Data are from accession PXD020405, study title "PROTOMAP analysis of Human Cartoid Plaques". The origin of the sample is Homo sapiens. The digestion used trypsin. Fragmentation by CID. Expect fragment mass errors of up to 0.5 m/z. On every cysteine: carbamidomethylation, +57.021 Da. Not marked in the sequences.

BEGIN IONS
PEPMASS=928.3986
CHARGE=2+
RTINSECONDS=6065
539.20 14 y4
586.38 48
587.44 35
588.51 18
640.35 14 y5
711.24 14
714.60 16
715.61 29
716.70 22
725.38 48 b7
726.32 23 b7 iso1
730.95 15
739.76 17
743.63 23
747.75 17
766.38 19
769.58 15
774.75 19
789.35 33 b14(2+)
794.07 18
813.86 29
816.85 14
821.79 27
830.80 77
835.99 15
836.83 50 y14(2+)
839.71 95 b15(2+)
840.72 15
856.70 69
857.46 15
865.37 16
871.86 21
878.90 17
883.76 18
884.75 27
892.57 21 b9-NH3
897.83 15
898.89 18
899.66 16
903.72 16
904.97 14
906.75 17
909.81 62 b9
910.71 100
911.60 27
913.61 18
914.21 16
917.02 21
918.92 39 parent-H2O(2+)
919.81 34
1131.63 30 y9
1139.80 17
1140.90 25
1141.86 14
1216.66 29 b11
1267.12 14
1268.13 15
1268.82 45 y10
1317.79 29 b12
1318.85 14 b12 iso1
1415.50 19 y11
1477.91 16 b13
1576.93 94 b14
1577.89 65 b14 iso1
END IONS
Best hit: ALGQAFHPSCFTCVTC, firm
Molecular formula: C79H118N22O24S3
Theoretical neutral mass: 1854.7851 Da
Mass error: -1.3 ppm
Matched intensity: 41%
Bond coverage: 10 of 15
From protein: Filamin-binding LIM protein 1 (FBLIM1, Q8WUP2)
Position in protein: 257-272
Termini: one end was not made by the enzyme
Order taken from the database: A1-L2, G3-A5, P8-S9, C10-F11